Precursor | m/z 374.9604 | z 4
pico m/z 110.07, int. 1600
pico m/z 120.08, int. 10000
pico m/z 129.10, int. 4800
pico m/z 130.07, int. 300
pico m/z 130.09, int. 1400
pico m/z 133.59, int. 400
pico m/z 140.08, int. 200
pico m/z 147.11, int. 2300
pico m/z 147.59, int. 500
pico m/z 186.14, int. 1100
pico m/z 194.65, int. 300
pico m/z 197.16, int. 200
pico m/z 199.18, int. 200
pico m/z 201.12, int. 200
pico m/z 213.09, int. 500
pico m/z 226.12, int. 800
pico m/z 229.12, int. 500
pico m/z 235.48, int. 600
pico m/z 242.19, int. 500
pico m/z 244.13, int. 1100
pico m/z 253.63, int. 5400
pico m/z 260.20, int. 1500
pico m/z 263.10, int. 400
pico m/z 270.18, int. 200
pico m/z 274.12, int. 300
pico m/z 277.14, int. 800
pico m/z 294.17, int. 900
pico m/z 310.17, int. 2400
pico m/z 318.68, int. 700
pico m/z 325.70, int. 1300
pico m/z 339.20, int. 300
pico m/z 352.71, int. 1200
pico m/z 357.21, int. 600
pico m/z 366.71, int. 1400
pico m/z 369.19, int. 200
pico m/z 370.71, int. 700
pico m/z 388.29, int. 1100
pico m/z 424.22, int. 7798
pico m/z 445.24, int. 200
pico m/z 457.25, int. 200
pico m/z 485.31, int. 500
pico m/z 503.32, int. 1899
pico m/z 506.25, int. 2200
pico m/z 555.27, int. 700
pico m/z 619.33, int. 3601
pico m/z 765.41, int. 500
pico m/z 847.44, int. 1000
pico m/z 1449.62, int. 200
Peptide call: HRPDLIDFDKLK 0.99
PTMs: none | Elemental formula: C68H109N19O19 | Monoisotopic mass: 1495.8147 Da | Backbone bonds with an ion: 9 of 11 | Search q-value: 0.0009 | Measured neutral mass: 1495.812 Da | Order taken from the database: H1-R2, P3-D4
Annotation:
Imm-F	120.08
b7++	424.22
b4++	253.63
y1-H2O	129.10
b5	619.33
b5++	310.17
y1	147.11
b4	506.25
y4	503.32
Imm-H	110.07
y2	260.20
y1-NH3	130.09
b6++	366.71
y5++	325.70
y3-NH3++	186.14
DK internal	244.13
y3	388.29
b7	847.44
b2	294.17
b2-NH3	277.14
parent-NH3++++	370.71
b9++	555.27
DKL internal	357.21
b2++	147.59
PD internal	213.09
DL internal	229.12
y2-H2O	242.19
y4-H2O	485.31
y6	765.41
DF internal	263.10
y3++	194.65
DL-CO internal	201.12
RPD internal	369.19

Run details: Species sampled: Mus musculus. Experimental condition: material: brain. Peptides were produced with trypsin as the protease. Note that the instrument was Q Exactive.